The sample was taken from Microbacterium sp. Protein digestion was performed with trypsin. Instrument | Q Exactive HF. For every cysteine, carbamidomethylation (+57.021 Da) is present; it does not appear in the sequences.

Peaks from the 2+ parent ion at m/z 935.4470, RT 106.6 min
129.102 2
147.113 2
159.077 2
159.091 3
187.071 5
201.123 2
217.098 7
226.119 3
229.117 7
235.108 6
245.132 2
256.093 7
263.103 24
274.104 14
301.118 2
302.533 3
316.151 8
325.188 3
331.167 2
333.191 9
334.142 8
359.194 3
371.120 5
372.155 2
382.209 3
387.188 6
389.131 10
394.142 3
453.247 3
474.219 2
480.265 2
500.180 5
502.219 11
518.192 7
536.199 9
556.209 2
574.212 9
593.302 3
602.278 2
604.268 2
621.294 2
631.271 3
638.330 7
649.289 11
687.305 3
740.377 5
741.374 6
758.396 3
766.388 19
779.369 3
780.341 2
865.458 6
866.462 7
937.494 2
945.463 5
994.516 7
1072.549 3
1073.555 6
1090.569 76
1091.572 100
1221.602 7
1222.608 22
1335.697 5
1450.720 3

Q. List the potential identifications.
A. FDASDLMPGAVGAGTFWK
Estimated probability: 99%

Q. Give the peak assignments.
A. 147.113 = y1, 333.191 = y2, 480.265 = y3, 638.330 = y5, 766.388 = y7, 865.458 = y8, 1090.569 = y11, 1221.602 = y12, 263.103 = b2, 334.142 = b3, 536.199 = b5, 649.289 = b6, 129.102 = y1-H2O, 621.294 = y5-NH3, 1072.549 = y11-H2O, 1073.555 = y11-NH3, 518.192 = b5-H2O, 631.271 = b6-H2O, 235.108 = a2, 159.077 = int AS, 187.071 = int DA, 201.123 = int DL-CO, 226.119 = int PGA, 229.117 = int DL, 245.132 = int LM, 256.093 = int DAS-H2O, 274.104 = int DAS, 316.151 = int SDL, 325.188 = int PGAV, 382.209 = int PGAVG, 387.188 = int ASDL, 389.131 = int DASD, 453.247 = int PGAVGA, 159.091 = imm W, 1091.572 = y11+i